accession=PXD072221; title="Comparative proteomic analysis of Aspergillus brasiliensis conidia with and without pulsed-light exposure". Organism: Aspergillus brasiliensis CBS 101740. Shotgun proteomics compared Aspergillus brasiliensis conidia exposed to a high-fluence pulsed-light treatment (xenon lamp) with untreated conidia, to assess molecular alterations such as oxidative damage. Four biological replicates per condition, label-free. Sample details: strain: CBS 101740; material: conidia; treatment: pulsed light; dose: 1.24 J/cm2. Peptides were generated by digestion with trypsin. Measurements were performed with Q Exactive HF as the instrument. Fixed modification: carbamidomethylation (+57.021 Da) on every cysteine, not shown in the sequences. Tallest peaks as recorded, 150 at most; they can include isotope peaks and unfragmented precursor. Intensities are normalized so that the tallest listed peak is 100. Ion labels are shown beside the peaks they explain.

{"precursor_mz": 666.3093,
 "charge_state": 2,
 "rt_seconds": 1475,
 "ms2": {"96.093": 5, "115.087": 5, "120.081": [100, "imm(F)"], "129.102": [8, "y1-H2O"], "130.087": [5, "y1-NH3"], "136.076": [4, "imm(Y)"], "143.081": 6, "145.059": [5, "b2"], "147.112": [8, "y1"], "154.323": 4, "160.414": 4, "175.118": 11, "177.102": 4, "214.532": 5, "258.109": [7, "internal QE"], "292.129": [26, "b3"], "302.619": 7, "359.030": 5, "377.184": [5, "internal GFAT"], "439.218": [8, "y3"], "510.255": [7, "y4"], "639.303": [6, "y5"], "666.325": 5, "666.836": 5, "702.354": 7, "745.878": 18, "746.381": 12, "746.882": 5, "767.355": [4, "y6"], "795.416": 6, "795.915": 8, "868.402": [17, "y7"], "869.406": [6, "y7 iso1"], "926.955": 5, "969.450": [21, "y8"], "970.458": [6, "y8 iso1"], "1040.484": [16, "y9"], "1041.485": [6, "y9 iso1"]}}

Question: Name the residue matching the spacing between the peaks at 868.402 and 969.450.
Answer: Measured gap 101.048 versus residue mass 101.048: a match to threonine (T).

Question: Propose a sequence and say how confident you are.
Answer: SGFATTQEAYEK (prob. 99%)

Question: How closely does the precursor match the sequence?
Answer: The expected m/z is 666.3093, making the error 0.0 ppm.